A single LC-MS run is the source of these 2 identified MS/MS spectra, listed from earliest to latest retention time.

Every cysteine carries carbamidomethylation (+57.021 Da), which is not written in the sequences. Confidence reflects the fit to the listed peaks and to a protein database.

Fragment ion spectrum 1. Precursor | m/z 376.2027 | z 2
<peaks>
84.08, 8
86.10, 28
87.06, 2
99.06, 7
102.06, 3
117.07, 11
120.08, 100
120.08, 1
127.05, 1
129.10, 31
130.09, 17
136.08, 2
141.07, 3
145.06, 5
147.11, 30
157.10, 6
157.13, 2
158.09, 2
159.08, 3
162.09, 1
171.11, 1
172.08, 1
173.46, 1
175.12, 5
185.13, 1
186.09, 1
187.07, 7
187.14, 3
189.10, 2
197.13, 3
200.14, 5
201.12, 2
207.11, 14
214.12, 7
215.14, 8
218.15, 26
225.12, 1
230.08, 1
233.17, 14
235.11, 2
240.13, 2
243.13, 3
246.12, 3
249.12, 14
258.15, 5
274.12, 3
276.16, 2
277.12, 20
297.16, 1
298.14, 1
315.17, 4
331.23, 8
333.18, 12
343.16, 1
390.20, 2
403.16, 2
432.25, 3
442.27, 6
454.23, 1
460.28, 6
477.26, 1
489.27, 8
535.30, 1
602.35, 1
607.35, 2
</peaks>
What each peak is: {"147.11": "y1", "218.15": "y2", "331.23": "y3", "460.28": "y4", "607.35": "y5", "145.06": "b2", "129.10": "y1-H2O", "130.09": "y1-NH3", "200.14": "y2-H2O", "201.12": "y2-NH3", "442.27": "y4-H2O", "127.05": "b2-H2O", "274.12": "b3-H2O", "403.16": "b4-H2O", "117.07": "a2", "157.13": "internal IA-CO", "185.13": "internal IA", "207.11": "internal SF-CO", "215.14": "internal EI-CO", "225.12": "internal EI-H2O", "235.11": "internal SF", "243.13": "internal EI", "249.12": "internal FE-CO", "277.12": "internal FE", "390.20": "internal FEI", "84.08": "immonium K-NH3", "86.10": "immonium L/I", "102.06": "immonium E", "120.08": "immonium F"}
Putative peptide: GSFEIAK [0.95]
Bond coverage: 5 of 6
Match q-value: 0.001
Species: Fusobacterium nucleatum

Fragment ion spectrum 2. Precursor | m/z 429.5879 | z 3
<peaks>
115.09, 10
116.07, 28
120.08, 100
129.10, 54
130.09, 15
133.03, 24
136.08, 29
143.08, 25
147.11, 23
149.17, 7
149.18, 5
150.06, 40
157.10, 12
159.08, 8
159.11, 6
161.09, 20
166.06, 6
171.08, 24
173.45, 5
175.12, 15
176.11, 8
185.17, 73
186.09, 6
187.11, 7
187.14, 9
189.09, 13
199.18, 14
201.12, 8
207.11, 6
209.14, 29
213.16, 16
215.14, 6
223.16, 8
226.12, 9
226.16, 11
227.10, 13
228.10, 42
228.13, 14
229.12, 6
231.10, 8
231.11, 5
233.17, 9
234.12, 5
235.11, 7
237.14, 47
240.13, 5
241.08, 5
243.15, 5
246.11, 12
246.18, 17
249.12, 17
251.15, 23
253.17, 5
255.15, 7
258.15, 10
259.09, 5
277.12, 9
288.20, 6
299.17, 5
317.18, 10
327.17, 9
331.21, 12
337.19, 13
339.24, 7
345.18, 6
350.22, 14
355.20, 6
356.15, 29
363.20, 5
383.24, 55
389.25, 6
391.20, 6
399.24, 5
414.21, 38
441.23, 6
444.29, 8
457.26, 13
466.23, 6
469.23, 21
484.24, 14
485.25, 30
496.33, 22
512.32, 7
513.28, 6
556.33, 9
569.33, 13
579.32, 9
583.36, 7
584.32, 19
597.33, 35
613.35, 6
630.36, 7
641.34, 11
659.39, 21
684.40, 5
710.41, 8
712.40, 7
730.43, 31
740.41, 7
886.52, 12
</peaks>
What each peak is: {"147.11": "y1", "246.18": "y2", "383.24": "y3", "496.33": "y4", "659.39": "y5", "730.43": "y6", "886.52": "y8", "213.16": "b2", "129.10": "y1-H2O", "130.09": "y1-NH3", "185.17": "a2", "228.10": "internal STG-H2O", "228.13": "internal GVA", "240.13": "internal TGV-H2O", "246.11": "internal STG", "258.15": "internal TGV", "345.18": "internal VSTG", "350.22": "internal IHV", "391.20": "internal GVAY", "414.21": "internal YIH", "485.25": "internal AYIH", "513.28": "internal YIHV", "136.08": "immonium Y"}
Putative peptide: IVSTGVAYIHVK [0.99]
Bond coverage: 8 of 11
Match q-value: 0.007
Species: Fusobacterium nucleatum
Further peaks fit a co-eluting peptide: LRELAEQLGVR/3 at m/z 428.59, with y1 175.12, y3 331.21, b3 399.24, y4 444.29, b4 512.32, b5 583.36, b6 712.40

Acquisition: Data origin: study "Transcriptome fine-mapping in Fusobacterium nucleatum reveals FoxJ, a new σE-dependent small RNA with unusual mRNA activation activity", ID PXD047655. Sample origin: Fusobacterium nucleatum subsp. nucleatum ATCC 23726. Gel band excision with in-gel trypsin digestion, or reduction/alkylation, acetone precipitation, Lys-C/trypsin digestion of total protein; nanoLC-MS/MS on Orbitrap Fusion ETD with EASY-nLC 1000; MaxQuant label-free quantification. Sample details: strain: ATCC 23726; material: cells; genome: NZ_CP028109.1. The proteins underwent trypsin digestion. Instrument = Orbitrap Fusion; fragmentation = HCD.